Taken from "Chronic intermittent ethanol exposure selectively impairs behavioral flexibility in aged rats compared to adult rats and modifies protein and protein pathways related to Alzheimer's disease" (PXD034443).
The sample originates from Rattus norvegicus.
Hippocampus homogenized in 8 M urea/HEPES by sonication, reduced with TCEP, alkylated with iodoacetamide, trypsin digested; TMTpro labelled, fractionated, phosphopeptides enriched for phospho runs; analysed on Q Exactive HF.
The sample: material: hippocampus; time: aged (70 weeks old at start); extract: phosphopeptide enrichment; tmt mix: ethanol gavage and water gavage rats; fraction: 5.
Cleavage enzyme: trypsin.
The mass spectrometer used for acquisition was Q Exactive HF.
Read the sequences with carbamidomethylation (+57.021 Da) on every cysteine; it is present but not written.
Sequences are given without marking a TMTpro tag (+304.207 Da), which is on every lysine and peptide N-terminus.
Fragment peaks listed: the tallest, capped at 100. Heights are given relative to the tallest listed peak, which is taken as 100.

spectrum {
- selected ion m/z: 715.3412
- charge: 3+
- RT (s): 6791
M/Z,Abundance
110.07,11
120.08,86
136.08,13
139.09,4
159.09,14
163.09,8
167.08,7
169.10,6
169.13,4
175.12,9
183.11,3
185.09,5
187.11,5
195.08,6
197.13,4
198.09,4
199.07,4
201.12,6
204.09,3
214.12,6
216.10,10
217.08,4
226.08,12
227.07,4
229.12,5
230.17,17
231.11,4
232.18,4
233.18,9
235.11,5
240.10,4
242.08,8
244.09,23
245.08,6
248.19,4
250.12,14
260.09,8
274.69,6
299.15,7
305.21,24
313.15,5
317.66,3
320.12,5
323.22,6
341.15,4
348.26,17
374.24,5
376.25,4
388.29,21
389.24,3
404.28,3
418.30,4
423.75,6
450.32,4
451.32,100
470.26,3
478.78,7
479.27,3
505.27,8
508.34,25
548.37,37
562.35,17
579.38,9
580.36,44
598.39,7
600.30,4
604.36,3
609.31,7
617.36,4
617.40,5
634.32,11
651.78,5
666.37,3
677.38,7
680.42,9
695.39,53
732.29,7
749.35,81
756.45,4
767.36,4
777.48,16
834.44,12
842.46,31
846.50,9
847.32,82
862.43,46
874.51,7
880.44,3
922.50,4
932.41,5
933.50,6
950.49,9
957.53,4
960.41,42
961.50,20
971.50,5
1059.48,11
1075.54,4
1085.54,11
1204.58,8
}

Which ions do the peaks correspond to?
451.32	y1
580.36	y2
695.39	y3
842.46	y4
971.50	y5
1085.54	y6
732.29	b3
847.32	b4
960.41	b5
1059.48	b6
562.35	y2-H2O
677.38	y3-H2O
505.27	b2-H3PO4
634.32	b3-H3PO4
749.35	b4-H3PO4
862.43	b5-H3PO4
961.50	b6-H3PO4
1075.54	b7-H3PO4
1204.58	b8-H3PO4
932.41	a5
201.12	internal DL-CO
214.12	internal VN
216.10	internal NE-CO
217.08	internal ED-CO
226.08	internal NE-H2O
227.07	internal ED-H2O
229.12	internal DL
244.09	internal NE
245.08	internal ED
120.08	immonium F
305.21	whole tag

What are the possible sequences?
S[Phospho]MEDLVNEFDEK
Confidence in the match: 0.99

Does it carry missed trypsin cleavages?
No missed cleavages.

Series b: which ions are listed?
b3, b4, b5 and b6.

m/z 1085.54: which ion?
m/z 1085.54 is due to y6, that is, the last 6 residues (NEFDEK), charge 1+.

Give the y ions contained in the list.
y1, y2, y3, y4, y5 and y6.